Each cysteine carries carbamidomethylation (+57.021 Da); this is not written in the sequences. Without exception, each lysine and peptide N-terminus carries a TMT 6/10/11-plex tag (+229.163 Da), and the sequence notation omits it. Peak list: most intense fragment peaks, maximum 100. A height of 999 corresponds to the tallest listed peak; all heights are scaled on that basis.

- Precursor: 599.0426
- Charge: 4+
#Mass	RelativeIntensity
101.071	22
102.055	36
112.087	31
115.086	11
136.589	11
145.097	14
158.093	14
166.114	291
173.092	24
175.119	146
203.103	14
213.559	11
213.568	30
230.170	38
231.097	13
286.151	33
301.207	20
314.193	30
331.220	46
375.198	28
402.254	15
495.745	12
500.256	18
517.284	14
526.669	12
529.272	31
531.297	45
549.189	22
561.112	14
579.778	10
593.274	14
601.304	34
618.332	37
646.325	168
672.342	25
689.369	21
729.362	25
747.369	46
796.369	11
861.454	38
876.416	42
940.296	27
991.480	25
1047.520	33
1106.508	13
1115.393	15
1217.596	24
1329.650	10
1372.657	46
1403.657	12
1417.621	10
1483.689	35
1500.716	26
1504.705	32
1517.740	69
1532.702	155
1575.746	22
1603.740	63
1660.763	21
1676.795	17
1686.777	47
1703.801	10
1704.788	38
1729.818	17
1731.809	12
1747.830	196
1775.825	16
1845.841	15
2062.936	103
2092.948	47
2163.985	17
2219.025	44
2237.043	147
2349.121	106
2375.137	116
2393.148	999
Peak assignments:
- y1, 175.119
- y2, 331.220
- y2^2+, 166.114
- y4, 517.284
- y5, 618.332
- y6, 689.369
- y8, 861.454
- y10, 1047.520
- y14, 1517.740
- y16, 1747.830
- y19, 2092.948
- b1, 301.207
- b2, 402.254
- b3, 531.297
- b4, 646.325
- b5, 747.369
- b6, 876.416
- b9, 1217.596
- b11, 1403.657
- b12, 1532.702
- b13, 1603.740
- b14, 1704.788
- b15, 1775.825
- b18, 2062.936
- b19, 2219.025
- y1-NH3, 158.093
- y2-NH3, 314.193
- y4-NH3, 500.256
- y5-NH3, 601.304
- y6-NH3, 672.342
- y11-H2O^2+, 579.778
- y13-NH3, 1372.657
- y14-NH3, 1500.716
- y16-H2O, 1729.818
- y17-NH3, 1845.841
- b5-H2O, 729.362
- b14-H2O, 1686.777
- a12, 1504.705
- a13, 1575.746
- a14, 1676.795
- prec, 2393.148
- internal AT-CO, 145.097
- internal AT, 173.092
- internal TE-CO, 203.103
- internal TE, 231.097
- internal RE, 286.151
- imm(Q), 101.071
- imm(E), 102.055
- imm(R-NH3), 112.087
- tag ion, 230.170
Candidate sequences:
#1 ATEDTEQGREGEATATADRR | 0.99
Mods: only the fixed ones
Calculated monoisotopic mass: 2392.1418 Da
Mass error: -0.2 ppm
Bond coverage: 16 of 19
Protein: Protein AHNAK2 (AHNAK2, Q8IVF2)
Protein's organism: Homo sapiens
Precursor neutral mass: 2392.141 Da
Residues whose order the peaks leave open: Q7-R9, A17-D18

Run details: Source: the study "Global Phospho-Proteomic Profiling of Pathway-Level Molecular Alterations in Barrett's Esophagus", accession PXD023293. organism=Homo sapiens. Conditions of this sample: material: esophageal biopsy; multiplexed: Barrett's esophagus, paired adjacent normal and non-Barrett's control biopsies. Protease for the digest: trypsin. For these measurements the instrument was Q Exactive HF-X. Charge deconvolution was applied to those fragments whose charge was readable.